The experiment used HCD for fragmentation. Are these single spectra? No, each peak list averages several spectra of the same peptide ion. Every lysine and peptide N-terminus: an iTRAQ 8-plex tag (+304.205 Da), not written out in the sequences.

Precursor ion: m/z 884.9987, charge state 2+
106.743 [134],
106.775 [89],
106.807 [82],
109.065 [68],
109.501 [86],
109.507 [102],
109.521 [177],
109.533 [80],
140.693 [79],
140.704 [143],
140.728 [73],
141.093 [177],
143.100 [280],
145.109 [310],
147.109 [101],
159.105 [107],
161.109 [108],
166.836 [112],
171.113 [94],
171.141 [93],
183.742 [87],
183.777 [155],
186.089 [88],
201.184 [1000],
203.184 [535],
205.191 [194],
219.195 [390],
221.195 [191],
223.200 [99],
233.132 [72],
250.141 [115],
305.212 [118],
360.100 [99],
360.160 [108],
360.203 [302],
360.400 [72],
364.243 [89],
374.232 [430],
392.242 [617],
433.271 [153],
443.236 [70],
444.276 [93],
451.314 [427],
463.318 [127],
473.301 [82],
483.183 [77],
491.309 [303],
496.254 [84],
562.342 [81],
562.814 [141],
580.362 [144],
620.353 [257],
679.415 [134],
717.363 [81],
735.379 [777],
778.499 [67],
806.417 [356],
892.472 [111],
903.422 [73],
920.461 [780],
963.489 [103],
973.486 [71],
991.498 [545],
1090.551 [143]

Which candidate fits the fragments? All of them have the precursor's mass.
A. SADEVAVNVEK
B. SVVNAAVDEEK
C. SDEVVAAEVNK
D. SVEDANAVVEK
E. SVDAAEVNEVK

SVEDANAVVEK, listed as D. Compare the matched b and y ions: 6 for A, 4 for B, 3 for C, 12 for D and 5 for E.

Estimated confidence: firm
Explained peaks: 451.314 is y1, 580.362 is y2, 679.415 is y3, 778.499 is y4, 392.242 is b1, 491.309 is b2, 620.353 is b3, 735.379 is b4, 806.417 is b5, 920.461 is b6, 991.498 is b7, 1090.551 is b8, 562.342 is y2-H2O, 473.301 is b2-H2O, 717.363 is b4-H2O, 903.422 is b6-NH3, 973.486 is b7-H2O, 364.243 is a1, 463.318 is a2, 892.472 is a6, 963.489 is a7, 171.113 is internal-AV, 186.089 is internal-AN, 305.212 is whole tag